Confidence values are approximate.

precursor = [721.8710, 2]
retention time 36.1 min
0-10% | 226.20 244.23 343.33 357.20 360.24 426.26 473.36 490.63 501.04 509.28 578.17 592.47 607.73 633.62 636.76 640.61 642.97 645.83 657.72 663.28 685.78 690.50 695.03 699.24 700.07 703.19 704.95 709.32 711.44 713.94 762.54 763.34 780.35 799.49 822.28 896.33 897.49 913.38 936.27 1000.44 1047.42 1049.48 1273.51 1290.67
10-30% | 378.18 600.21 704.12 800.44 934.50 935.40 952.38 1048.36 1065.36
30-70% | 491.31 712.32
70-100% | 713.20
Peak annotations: [(378.18, "y3"), (491.31, "y4"), (663.28, "y6"), (800.44, "y7"), (913.38, "y8"), (1000.44, "y9"), (600.21, "y11²⁺"), (780.35, "b7"), (952.38, "b9"), (1065.36, "b10"), (896.33, "y8-NH3"), (763.34, "b7-NH3"), (934.50, "b9-H2O"), (935.40, "b9-NH3"), (1047.42, "b10-H2O"), (1048.36, "b10-NH3"), (1273.51, "b12-NH3"), (713.20, "precursor-H2O²⁺"), (936.27, "b9-NH3 iso1"), (1049.48, "b10-NH3 iso1")]
Peptide candidates:
1) QDAQSLHGDIPQK[+6.0201] 0.99
PTMs: a heavy SILAC label on K13
Molecular formula: C54[13C]6H97N19O22
Monoisotopic mass: 1441.7257 Da
Precursor error: +1.2 ppm
From protein: Nucleolar RNA helicase 2 (Ddx21, Q9JIK5)
Protein positions: 534-546
Measured neutral mass: 1441.727 Da
Stretches of unproven order: Q1-D2, A3-Q4, G8-D9, P11-K13

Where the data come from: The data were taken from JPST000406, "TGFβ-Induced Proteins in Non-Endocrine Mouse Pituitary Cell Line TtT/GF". The sample material stems from Mus musculus. Experimental condition: strain: TtT/GF; material: cultured cells; silac mix: vehicle (light) and SB431542 TGFβ receptor I inhibitor (heavy); fraction: fraction 8. Digested with trypsin. These spectra were measured on LTQ Orbitrap. MS2 resolution: low (0.5 m/z tolerance).